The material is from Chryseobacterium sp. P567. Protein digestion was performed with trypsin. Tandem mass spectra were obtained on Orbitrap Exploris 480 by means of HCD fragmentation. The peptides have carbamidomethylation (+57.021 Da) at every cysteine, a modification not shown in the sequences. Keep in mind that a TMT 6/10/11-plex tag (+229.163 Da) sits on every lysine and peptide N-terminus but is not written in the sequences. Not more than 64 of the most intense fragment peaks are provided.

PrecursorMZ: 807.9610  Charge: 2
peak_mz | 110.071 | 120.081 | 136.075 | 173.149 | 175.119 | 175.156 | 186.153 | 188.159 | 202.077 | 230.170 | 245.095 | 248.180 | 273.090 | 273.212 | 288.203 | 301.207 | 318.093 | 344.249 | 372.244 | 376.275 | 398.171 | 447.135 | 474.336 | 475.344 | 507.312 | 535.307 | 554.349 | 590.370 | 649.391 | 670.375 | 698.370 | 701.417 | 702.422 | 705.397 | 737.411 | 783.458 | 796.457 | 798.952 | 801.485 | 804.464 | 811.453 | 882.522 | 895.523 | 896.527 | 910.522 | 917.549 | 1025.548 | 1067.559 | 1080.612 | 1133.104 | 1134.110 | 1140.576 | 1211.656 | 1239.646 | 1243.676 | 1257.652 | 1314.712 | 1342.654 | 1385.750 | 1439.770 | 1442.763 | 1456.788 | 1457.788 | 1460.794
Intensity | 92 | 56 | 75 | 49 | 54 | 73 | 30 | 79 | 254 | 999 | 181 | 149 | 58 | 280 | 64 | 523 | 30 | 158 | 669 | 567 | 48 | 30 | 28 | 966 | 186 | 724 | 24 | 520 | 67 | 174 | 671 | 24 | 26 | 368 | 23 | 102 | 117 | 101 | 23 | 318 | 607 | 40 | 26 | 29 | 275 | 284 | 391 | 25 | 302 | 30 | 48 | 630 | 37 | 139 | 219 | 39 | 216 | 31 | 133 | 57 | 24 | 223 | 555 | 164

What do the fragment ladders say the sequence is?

Precursor record: m/z 807.9610 | charge 2+ | neutral mass 1613.907 Da.

y ions in order from the C-terminus, measured from water plus a proton (19.018):
y1 376.275: +357.257 = K(+229.16)
y2 475.344: +99.069 = V
y3 590.370: +115.026 = D
y4 705.397: +115.027 = D
y5 804.464: +99.067 = V
y6 917.549: +113.085 = L/I
y7 1080.612: +163.063 = Y
y8 1243.676: +163.064 = Y
y9 1314.712: +71.036 = A
Last y -> MH+ (whole peptide): 300.20 = A with the terminal +229.16

Series: b; read from: N-terminus; start: a proton (1.007):
b1 301.207: +300.200 = A with the terminal +229.16
b2 372.244: +71.037 = A
b3 535.307: +163.063 = Y
b4 698.370: +163.063 = Y
b5 811.453: +113.083 = L/I
b6 910.522: +99.069 = V
b7 1025.548: +115.026 = D
b8 1140.576: +115.028 = D
b9 1239.646: +99.070 = V
Taking water and the last b ion from MH+ leaves 357.26 = K(+229.16)

The peptide assignment is AAYYLVDDVK, for which the calculated mass is 1613.907 Da. The masses do not tell L from I, so that choice is not read from the ladders.

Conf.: confident, 99%
Annotation: 230.170 (intact tag), 475.344 (y2), 535.307 (b3), 698.370 (b4), 372.244 (b2), 1140.576 (b8), 811.453 (b5), 376.275 (y1), 301.207 (b1), 590.370 (y3), 1025.548 (b7), 705.397 (y4), 804.464 (y5), 1080.612 (y7), 917.549 (y6), 273.212 (a1), 910.522 (b6), 1243.676 (y8), 1314.712 (y9), 507.312 (a3), 670.375 (a4), 344.249 (a2), 1239.646 (b9), 783.458 (a5), 798.952 (prec-H2O^2), 136.075 (imm Y), 398.171 (AYY internal), 882.522 (a6), 1211.656 (a9)